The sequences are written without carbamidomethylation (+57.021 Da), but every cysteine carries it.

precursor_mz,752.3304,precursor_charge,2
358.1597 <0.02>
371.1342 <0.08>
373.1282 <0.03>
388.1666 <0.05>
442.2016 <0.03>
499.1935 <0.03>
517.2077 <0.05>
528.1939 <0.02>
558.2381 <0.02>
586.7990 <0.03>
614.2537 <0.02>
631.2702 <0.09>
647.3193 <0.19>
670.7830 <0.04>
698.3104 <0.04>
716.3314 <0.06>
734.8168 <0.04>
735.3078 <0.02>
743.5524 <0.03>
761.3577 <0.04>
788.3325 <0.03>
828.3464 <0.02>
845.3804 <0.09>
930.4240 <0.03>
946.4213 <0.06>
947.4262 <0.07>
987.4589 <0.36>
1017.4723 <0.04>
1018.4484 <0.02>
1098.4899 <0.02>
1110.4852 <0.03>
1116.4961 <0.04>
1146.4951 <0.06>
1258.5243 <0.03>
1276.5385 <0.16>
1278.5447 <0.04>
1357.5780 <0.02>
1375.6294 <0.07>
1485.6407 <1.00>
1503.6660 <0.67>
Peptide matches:
* QVCEPENPCKDK (prob. 0.99)
Error: -2.1 ppm | Share of listed intensity explained: 46% | Bond coverage: 7 of 11 | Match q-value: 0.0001 | Residues the ladder does not order: Q1-V2, P8-D11
Labelled peaks: [(371.1342, "b3-NH3"), (388.1666, "b3"), (499.1935, "b4-H2O"), (517.2077, "b4"), (614.2537, "b5"), (647.3193, "y5"), (761.3577, "y6"), (987.4589, "y8"), (1098.4899, "y9-H2O"), (1116.4961, "y9"), (1258.5243, "y10-H2O"), (1276.5385, "y10"), (1357.5780, "b11"), (1503.6660, "p")]

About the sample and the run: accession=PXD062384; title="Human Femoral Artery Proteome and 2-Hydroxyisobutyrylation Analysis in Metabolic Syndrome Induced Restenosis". Organism of origin: Homo sapiens. Digestion enzyme: trypsin. Recorded on timsTOF Pro. Fragment m/z values are singly charged equivalents where a charge could be assigned, and as recorded otherwise.